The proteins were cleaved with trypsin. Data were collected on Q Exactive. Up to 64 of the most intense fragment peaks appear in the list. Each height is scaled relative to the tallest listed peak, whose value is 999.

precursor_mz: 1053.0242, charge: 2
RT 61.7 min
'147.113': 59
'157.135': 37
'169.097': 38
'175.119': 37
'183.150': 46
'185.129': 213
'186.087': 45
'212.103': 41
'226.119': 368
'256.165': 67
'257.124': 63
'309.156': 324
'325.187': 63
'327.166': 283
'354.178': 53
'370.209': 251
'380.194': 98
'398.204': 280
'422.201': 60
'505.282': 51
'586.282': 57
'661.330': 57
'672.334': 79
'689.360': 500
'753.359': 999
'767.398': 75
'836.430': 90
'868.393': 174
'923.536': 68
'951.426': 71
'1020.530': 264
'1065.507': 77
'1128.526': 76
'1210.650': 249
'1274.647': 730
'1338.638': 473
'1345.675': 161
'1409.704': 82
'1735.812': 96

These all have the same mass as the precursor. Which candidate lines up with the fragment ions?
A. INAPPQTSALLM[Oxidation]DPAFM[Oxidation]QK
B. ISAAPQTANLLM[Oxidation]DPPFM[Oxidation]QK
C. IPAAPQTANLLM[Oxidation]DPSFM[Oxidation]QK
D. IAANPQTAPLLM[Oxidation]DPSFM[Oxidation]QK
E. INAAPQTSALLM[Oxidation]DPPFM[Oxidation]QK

Option D.

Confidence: almost certain
Marked peaks:
y6 753.36
y11-CH4SO 1274.65
y6-CH4SO 689.36
y11 1338.64
PQT-H2O internal 309.16
PQT internal 327.17
PQTA internal 398.20
b4 370.21
b2 185.13
y7 868.39
y12-CH4SO 1345.68
y15 1735.81
y12 1409.70
y9 1128.53
b8 767.40
y8-CH4SO 951.43
b3 256.17
AAN internal 257.12
y3 422.20
y1 147.11
AANP internal 354.18
a2 157.14